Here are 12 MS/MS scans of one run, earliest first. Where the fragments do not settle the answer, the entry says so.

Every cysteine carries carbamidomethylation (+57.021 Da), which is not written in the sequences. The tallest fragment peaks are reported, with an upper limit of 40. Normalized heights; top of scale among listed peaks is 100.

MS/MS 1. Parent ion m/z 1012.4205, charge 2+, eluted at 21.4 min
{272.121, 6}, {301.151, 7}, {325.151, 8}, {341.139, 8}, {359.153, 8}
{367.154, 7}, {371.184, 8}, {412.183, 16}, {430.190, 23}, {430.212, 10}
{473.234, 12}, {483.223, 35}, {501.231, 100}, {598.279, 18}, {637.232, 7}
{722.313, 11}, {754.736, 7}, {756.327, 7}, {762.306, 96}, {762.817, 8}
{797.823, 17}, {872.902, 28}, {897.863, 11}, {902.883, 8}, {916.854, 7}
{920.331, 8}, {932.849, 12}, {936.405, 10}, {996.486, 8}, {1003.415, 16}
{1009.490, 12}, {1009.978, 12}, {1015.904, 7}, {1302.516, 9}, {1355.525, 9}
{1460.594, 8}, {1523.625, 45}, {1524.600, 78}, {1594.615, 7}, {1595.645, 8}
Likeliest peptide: ASAEAAPASGDCDVNM[+15.9949]QDAK (prob. 90%)
Mass error: +0.3 ppm; Intensity explained: 62%; Bond coverage: 8 of 19
Fragment assignments: 501.231: b6, 762.306: y14^2+, 1523.625: y14, 483.223: b6-18, 430.190: b5, 598.279: b7, 797.823: y15^2+, 412.183: b5-18, 1003.415: p-18^2+, 473.234: a6, 897.863: y17^2+, 722.313: y6, 936.405: y8, 1355.525: y12, 1302.516: b14, 359.153: b4, 341.139: b4-18, 272.121: int(AEA)

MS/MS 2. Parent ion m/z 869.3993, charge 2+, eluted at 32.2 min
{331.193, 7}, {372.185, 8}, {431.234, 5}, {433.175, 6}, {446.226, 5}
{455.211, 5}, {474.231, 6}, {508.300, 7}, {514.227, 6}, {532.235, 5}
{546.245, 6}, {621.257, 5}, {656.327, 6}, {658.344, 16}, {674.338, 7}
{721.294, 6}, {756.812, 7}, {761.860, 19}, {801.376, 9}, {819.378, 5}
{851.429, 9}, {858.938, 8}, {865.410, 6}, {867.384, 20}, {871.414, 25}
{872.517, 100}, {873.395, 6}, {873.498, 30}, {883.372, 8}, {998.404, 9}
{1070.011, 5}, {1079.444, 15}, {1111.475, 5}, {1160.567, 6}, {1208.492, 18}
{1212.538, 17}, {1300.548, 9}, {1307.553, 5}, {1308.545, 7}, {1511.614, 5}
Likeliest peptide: ILGM[+15.9949]VESGDVNEDESK (prob. 90%)
Mass error: +3.8 ppm; Intensity explained: 13%; Bond coverage: 5 of 15
Fragment assignments: 1208.492: y11, 1079.444: y10, 1308.545: y12 M+1, 721.294: y6, 1511.614: y14, 431.234: b4, 1307.553: y12

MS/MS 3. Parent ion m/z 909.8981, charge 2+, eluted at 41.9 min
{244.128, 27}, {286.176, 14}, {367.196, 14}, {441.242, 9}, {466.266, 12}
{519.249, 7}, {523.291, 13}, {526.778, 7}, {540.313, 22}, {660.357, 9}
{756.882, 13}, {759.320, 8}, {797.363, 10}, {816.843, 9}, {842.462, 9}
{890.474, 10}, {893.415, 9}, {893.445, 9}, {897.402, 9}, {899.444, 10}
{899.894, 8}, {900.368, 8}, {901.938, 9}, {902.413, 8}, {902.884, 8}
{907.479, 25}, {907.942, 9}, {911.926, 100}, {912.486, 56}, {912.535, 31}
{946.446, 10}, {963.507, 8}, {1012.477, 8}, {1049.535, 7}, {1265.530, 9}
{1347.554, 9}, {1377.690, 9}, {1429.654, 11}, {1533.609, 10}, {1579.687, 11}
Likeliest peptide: SVVADDGDDGFQM[+15.9949]VYGK (prob. 90%)
Mass error: +2.1 ppm; Intensity explained: 13%; Bond coverage: 6 of 16
Fragment assignments: 286.176: b3, 367.196: y3, 466.266: y4, 1533.609: y14, 1347.554: y12, 816.843: y15^2+, 759.320: b8

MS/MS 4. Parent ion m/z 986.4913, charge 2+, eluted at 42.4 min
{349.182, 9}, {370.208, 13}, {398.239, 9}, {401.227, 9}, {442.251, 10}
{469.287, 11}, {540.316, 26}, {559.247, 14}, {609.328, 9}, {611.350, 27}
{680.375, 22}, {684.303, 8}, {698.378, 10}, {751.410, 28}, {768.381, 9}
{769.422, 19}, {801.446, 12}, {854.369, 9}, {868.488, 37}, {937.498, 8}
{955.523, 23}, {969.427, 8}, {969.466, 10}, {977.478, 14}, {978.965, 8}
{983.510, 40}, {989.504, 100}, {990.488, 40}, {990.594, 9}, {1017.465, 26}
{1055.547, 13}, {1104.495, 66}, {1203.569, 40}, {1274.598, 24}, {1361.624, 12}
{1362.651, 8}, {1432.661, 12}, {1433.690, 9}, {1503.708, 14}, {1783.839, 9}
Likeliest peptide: VAVAGAAASAVSPSSFSYSSR (prob. 90%)
Mass error: -0.9 ppm; Intensity explained: 56%; Bond coverage: 9 of 20
Fragment assignments: 1104.495: y10, 1203.569: y11, 868.488: b11, 751.410: b10-18, 611.350: b8, 1017.465: y9, 540.316: b7, 1274.598: y12, 955.523: b12, 680.375: b9-18, 769.422: b10, 977.478: p-18^2+, 1503.708: y15, 1361.624: y13, 1432.661: y14, 698.378: b9, 1783.839: y19-18, 398.239: b5, 349.182: y3, 937.498: b12-18

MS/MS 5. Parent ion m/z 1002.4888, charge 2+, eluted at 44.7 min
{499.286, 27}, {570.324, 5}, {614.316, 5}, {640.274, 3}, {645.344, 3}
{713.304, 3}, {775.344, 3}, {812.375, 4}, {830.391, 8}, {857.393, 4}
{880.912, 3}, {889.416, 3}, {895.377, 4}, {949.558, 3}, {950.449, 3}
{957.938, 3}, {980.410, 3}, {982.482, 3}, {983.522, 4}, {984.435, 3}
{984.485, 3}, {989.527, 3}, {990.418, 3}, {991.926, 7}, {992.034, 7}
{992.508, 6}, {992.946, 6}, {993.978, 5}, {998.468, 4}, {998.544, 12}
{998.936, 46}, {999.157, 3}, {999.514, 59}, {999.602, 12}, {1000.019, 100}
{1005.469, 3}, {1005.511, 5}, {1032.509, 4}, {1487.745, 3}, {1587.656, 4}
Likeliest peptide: GMSQLELEDQVQDDLKR (prob. 60%); alternatively VEGGGITSEVNEGVTNNTQV (prob. 10%)
More than one peptide fits the precursor and some of the fragments.
Fragment assignments (top candidate): 993.978: p-17^2+, 983.522: y8-18, 1487.745: y12

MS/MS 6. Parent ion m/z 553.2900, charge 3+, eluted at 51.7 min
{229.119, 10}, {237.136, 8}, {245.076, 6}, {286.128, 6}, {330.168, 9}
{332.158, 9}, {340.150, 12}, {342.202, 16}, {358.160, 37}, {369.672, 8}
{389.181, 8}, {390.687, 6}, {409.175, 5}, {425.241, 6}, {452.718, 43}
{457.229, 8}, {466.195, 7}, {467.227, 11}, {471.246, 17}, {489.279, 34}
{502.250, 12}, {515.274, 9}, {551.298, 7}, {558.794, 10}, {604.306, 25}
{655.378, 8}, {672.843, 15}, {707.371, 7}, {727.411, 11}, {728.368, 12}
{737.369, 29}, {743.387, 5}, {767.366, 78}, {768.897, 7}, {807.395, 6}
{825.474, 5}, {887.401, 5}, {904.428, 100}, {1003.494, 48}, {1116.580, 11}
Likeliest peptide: ALEDLLVHYDNTVR (prob. 99%)
Mass error: +0.6 ppm; Intensity explained: 78%; Bond coverage: 8 of 13
Fragment assignments: 904.428: y7, 767.366: y6, 1003.494: y8, 452.718: y7^2+, 358.160: int(LED), 489.279: y4, 737.369: y12^2+, 604.306: y5, 471.246: int(LEDL), 342.202: int(DLL), 672.843: y11^2+, 502.250: y8^2+, 728.368: y12-18^2+, 340.150: int(LED-18), 1116.580: y9, 229.119: int(DL), 558.794: y9^2+, 237.136: int(VH), 245.076: int(ED), 887.401: y7-17

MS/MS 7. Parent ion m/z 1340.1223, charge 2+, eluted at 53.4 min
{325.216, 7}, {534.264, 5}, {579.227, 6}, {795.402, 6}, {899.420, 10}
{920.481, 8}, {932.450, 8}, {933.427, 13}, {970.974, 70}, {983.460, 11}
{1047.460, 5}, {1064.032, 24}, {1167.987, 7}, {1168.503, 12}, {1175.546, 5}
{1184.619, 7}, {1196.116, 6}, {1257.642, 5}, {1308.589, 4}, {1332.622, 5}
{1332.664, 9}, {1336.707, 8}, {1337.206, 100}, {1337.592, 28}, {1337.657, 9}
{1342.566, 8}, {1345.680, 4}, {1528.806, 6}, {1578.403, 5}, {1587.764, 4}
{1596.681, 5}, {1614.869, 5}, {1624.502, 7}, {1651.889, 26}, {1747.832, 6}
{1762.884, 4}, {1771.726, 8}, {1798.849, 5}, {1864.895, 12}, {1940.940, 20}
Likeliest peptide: SDAALFTLEEGSSPVQNPSTAAEDSR (prob. 60%)
Fragment assignments: 933.427: y9, 1047.460: y10, 1175.546: y11, 1308.589: b13

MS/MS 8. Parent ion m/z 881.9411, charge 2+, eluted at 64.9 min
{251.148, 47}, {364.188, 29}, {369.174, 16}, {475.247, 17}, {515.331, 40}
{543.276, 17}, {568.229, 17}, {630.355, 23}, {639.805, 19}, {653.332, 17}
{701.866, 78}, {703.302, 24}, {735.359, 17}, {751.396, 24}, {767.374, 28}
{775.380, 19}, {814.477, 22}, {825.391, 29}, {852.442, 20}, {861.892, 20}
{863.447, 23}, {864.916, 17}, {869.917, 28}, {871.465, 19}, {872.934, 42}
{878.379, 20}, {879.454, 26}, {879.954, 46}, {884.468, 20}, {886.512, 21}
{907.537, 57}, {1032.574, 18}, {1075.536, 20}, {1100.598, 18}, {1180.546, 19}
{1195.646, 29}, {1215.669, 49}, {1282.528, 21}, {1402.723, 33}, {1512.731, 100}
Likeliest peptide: LHSDDYFAALDNLLR (prob. 99%)
Mass error: -0.5 ppm; Intensity explained: 34%; Bond coverage: 8 of 14
Fragment assignments: 1512.731: y13, 251.148: b2, 872.934: p-18^2+, 515.331: y4, 825.391: y14^2+, 1195.646: y10, 630.355: y5, 814.477: y7, 878.379: b7, 1032.574: y9, 568.229: b5

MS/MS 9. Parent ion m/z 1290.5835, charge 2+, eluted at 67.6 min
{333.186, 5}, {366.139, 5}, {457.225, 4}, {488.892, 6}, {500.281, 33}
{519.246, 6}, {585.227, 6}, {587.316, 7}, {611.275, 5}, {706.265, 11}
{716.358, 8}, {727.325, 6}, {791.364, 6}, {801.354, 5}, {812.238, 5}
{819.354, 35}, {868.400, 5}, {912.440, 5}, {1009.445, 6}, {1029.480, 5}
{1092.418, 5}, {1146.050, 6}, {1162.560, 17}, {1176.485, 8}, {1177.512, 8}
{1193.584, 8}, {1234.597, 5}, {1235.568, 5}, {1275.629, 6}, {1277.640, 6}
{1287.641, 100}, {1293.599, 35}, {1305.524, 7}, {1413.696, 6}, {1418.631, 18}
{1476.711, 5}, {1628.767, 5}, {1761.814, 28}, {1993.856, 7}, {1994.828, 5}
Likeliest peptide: YYDTYLPFVLEACNDESPEVR (prob. 90%)
Mass error: -0.1 ppm; Intensity explained: 42%; Bond coverage: 8 of 20
Fragment assignments: 819.354: b6, 500.281: y4, 1761.814: y15, 1418.631: y12, 1162.560: b9, 706.265: b5, 1176.485: y10, 716.358: y6, 587.316: y5, 1993.856: b16, 1305.524: y11, 1275.629: b10, 791.364: a6, 801.354: b6-18

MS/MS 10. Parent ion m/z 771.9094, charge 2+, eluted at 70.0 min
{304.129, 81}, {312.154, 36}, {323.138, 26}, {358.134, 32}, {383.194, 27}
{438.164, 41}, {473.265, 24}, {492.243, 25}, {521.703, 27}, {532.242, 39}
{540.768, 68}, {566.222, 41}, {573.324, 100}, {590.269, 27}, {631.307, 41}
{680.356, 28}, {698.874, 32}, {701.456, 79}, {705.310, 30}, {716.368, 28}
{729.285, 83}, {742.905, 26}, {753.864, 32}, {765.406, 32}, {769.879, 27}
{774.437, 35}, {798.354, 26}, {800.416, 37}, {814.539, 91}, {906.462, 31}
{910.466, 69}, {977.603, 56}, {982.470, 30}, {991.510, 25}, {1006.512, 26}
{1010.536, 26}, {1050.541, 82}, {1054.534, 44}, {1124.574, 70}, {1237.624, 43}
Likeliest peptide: [-17.0265]-QPNDQYLTNLLLK (prob. 90%)
Mass error: -3.1 ppm; Intensity explained: 28%; Bond coverage: 5 of 12
Fragment assignments: 814.539: y7, 729.285: b6, 701.456: y6, 977.603: y8, 566.222: b5, 438.164: b4, 358.134: int(NDQ), 323.138: b3, 492.243: int(YLTN)

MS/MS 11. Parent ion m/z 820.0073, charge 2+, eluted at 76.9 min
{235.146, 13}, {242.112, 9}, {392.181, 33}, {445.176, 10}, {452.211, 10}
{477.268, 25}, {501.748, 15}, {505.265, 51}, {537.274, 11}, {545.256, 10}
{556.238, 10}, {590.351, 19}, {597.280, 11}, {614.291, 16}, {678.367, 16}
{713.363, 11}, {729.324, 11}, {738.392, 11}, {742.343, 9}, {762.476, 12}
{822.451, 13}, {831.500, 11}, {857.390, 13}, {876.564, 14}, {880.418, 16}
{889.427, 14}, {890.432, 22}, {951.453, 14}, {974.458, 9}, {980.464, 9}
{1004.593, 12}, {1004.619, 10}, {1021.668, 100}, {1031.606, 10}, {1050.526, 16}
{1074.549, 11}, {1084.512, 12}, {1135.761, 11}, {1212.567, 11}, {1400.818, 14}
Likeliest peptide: YVELIPEIVPLLIK (prob. 60%)
Fragment assignments: 1021.668: y9, 505.265: b4, 392.181: b3, 477.268: a4, 235.146: a2

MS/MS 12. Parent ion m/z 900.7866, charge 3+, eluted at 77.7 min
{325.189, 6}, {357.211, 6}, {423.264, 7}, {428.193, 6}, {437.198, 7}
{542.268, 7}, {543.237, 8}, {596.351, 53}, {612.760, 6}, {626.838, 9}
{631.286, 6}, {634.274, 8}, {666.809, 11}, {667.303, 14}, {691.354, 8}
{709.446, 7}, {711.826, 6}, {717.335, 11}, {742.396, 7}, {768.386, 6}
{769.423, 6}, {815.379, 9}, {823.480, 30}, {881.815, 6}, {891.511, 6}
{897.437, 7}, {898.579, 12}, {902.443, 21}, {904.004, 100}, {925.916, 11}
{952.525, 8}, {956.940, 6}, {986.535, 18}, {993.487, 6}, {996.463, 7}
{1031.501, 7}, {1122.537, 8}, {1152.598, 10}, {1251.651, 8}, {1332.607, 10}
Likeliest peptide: FWNMDNTNLLTVVEAEGGLPNLPR (prob. 90%)
Mass error: +0.1 ppm; Intensity explained: 27%; Bond coverage: 6 of 23
Fragment assignments: 596.351: y5, 823.480: y8, 1332.607: b11-18, 1152.598: y11, 1251.651: y12, 952.525: y9, 709.446: y6, 325.189: int(LPN)

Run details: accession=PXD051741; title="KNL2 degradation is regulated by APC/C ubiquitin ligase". Derived from Arabidopsis thaliana. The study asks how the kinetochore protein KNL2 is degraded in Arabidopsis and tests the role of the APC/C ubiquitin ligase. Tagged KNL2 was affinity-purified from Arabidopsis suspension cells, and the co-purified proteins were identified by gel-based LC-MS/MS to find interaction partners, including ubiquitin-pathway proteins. Sample details: extract: IgG bead affinity purification, in-gel tryptic digest. Proteolysis was carried out with trypsin. Run on maXis.